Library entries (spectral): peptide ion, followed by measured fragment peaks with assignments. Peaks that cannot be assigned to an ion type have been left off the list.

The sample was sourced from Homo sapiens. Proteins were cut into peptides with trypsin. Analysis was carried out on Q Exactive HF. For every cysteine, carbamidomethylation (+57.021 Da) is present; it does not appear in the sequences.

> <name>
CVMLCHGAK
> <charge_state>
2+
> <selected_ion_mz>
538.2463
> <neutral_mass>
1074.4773
# ProductMz	Relative	annotation
104.053	20	imm. M
110.072	74	imm. H
129.103	183	y1-H2O
130.086	103	y1-NH3
133.043	171	a1
147.113	132	y1
195.088	21	int. HG
201.124	62	y2-NH3
232.111	999	a2
260.106	243	b2
266.125	52	int. HGA
275.172	83	y3
298.095	26	int. CH
355.120	21	int. CHG
391.148	33	b3
394.223	23	y4-H2O
411.179	18	int. LCH
412.231	165	y4
572.261	159	y5
685.342	151	y6
816.384	366	y7
915.454	31	y8
P(correct): 0.99

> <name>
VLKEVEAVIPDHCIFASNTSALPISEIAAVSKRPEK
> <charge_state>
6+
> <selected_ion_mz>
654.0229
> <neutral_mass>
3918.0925
# ProductMz	Relative	annotation
120.081	208	imm. F
129.102	195	y1-H2O
171.112	33	int. AV
183.149	254	int. IP-CO
185.165	169	a2
201.123	41	int. IS
211.144	73	int. IP
213.159	49	b2
298.176	63	int. PIS
330.169	45	int. ISE
341.256	36	b3
385.225	40	b7(2+)
427.218	121	int. PISE
470.297	45	b4
508.965	176	y14(3+)
510.180	49	int. PDHC
657.873	311	y12(2+)
698.411	41	b6
714.401	52	y13(2+)
744.438	151	y6
762.941	999	y14(2+)
769.440	187	b7
802.434	44	b14(2+)
843.505	74	y7
854.994	47	y16(2+)
868.510	233	b8
911.479	42	b16(2+)
914.537	148	y8
981.614	45	b9
985.568	218	y9
1098.675	37	y10
1314.740	110	y12
P(correct): 0.99